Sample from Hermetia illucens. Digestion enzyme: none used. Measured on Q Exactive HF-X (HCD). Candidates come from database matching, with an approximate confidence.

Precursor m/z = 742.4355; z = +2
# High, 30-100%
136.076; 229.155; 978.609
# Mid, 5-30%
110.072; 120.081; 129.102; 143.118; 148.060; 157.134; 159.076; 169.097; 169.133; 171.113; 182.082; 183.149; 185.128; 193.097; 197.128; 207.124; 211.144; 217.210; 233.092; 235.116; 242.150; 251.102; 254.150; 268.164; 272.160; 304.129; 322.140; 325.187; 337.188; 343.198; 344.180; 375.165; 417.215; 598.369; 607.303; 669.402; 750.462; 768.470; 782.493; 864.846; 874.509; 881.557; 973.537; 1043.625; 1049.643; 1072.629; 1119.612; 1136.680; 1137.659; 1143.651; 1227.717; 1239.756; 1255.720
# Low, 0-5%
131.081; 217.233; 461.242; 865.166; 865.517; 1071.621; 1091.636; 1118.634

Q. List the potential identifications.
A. LAYSAPVLAARAAPL - high, 99%

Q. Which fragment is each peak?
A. 131.081 -> SA-CO internal, 136.076 -> Y immonium, 157.134 -> a2+, 159.076 -> SA internal, 169.097 -> AP internal, 169.133 -> PV-CO internal, 185.128 -> b2+, 197.128 -> PV internal, 211.144 -> y2-H2O+, 229.155 -> y2+, 233.092 -> YS-H2O internal, 251.102 -> YS internal, 268.164 -> APV internal, 304.129 -> AYS-H2O internal, 322.140 -> AYS internal, 417.215 -> b4-H2O+, 598.369 -> y6+, 669.402 -> y7+, 782.493 -> y8+, 881.557 -> y9+, 978.609 -> y10+, 1049.643 -> y11+, 1136.680 -> y12+, 1227.717 -> a13+, 1255.720 -> b13+